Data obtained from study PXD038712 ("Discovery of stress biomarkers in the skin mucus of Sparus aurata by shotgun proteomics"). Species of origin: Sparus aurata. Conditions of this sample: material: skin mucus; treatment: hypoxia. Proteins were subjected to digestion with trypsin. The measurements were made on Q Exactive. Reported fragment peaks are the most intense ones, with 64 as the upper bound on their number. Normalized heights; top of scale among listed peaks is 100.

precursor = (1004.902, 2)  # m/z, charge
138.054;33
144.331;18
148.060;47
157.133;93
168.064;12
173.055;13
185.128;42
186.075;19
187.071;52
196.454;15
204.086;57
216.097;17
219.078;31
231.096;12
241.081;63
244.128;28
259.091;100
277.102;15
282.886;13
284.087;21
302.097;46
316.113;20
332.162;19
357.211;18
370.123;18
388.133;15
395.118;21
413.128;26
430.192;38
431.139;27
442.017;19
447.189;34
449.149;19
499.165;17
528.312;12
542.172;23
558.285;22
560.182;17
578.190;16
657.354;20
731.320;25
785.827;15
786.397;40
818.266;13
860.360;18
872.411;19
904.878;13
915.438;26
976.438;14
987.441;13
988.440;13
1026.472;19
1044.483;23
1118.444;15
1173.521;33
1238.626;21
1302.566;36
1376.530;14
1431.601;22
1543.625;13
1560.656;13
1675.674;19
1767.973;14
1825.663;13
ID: AISQKEEEEEEEEDGEE (0.99)
Mods: none; Theoretical neutral mass: 2007.7916 Da; Explained intensity: 54%; Bonds covered: 13 of 16; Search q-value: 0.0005; Source protein: Interferon-induced protein 35 (IFI35, A0A671X926); Measured neutral mass: 2007.789 Da; Order taken from the database: A1-I2, S3-K5
Identified fragments:
  148.060 y1 +E
  277.102 y2 +E
  449.149 y4 +DG
  578.190 y5 +E
  185.128 b2 +AI
  528.312 b5 +SQK
  657.354 b6 +E
  786.397 b7 +E
  915.438 b8 +E
  1044.483 b9 +E
  1173.521 b10 +E
  1302.566 b11 +E
  1431.601 b12 +E
  1560.656 b13 +E
  1675.674 b14 +D
  259.091 y2-H2O
  316.113 y3-H2O
  431.139 y4-H2O
  560.182 y5-H2O
  818.266 y7-H2O
  1026.472 b9-H2O
  1543.625 b13-NH3
  157.133 a2
  173.055 internal-DG
  187.071 internal-GE
  216.097 internal-SQ
  284.087 internal-EDG-H2O
  302.097 internal-EDG
  370.123 internal-EEE-H2O
  388.133 internal-EEE